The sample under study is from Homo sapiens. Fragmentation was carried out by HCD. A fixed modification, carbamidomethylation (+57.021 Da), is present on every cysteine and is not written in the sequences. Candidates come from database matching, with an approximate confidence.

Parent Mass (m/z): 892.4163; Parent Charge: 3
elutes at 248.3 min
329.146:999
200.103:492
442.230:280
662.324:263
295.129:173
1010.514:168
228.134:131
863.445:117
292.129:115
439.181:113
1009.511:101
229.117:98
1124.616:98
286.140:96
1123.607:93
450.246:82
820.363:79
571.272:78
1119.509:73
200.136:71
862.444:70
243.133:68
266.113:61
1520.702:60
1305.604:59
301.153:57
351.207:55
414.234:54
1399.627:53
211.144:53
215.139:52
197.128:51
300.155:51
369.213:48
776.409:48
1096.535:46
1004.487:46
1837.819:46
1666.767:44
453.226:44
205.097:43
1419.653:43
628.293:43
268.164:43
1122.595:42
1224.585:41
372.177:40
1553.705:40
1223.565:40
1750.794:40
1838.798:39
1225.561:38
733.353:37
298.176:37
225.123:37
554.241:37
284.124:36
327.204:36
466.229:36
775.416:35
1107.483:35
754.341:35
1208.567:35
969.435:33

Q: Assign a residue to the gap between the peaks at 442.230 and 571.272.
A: A difference of 129.042 is observed; it matches glutamate (E), residue mass 129.043.

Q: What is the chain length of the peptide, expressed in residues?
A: 24 residues in total.

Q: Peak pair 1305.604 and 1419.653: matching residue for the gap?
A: The gap equals 114.049 and corresponds to asparagine (N), which has a residue mass of 114.043.

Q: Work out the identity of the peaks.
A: 295.129 (y2), 439.181 (y4), 820.363 (y7), 1004.487 (y9), 1119.509 (y10), 1305.604 (y11), 1419.653 (y12), 1520.702 (y13), 1750.794 (y15), 1837.819 (y16), 200.103 (b2), 329.146 (b3), 442.230 (b4), 571.272 (b5), 628.293 (b6), 301.153 (a3), 414.234 (a4), 205.097 (internal GF), 211.144 (internal PL), 215.139 (internal EI-CO), 225.123 (internal EI-H2O), 229.117 (internal VE), 243.133 (internal EI), 266.113 (internal EGP-H2O), 268.164 (internal GPL), 284.124 (internal EGP), 292.129 (internal SGF), 298.176 (internal PLS), 300.155 (internal IEG), 372.177 (internal EIE), 453.226 (internal IAHM)

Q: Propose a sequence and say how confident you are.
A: (+43.01)-GVEIEGPLSTETNWDIAHMISGFE
Certainty: 0.99